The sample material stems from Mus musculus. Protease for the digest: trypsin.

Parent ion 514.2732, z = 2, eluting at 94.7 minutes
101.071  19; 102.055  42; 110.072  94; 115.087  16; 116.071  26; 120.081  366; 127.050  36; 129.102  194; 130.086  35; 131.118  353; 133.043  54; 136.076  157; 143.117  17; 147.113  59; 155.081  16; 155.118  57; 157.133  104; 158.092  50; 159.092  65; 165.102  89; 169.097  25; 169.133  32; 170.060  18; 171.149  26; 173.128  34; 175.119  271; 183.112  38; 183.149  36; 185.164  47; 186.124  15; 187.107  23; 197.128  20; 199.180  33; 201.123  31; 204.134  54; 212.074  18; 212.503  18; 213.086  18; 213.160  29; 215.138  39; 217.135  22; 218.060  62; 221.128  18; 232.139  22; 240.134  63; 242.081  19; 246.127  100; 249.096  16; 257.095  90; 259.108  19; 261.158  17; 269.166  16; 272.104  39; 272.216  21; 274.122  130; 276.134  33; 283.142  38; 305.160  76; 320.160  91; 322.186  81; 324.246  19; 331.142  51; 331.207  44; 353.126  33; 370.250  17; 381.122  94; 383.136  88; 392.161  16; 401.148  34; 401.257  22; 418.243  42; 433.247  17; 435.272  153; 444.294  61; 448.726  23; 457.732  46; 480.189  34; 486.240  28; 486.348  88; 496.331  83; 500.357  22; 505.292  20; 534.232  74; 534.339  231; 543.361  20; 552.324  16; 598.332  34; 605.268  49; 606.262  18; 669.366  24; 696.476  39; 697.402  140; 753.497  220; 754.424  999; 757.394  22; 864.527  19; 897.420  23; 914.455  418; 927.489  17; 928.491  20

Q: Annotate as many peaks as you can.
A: y(1) +R (175.119); y(2) +F (322.186); y(3) +I (435.272); y(4) +V (534.339); y(5) +Y (697.402); y(6) +G (754.424); y(7) +C[+57.0215] (914.455); y(7)++ (457.732); b(2) +LC[+57.0215] (274.122); b(3) +G (331.142); y(1)-NH3 (158.092); y(2)-NH3 (305.160); y(3)-NH3 (418.243); y(7)-NH3 (897.420); a(2) (246.127); internal-VI-CO (185.164); internal-VI (213.160); internal-C[+57.0215]G (218.060); internal-IF (261.158); internal-GYV (320.160); internal-C[+57.0215]GY (381.122); internal-GYVI (433.247); internal-C[+57.0215]GYV (480.189); imm(F) (120.081); imm(C(cam)) (133.043); imm(Y) (136.076)

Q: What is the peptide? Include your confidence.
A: LC[+57.0215]GYVIFR
Assignment confidence: 99%
Alternatives: none in contention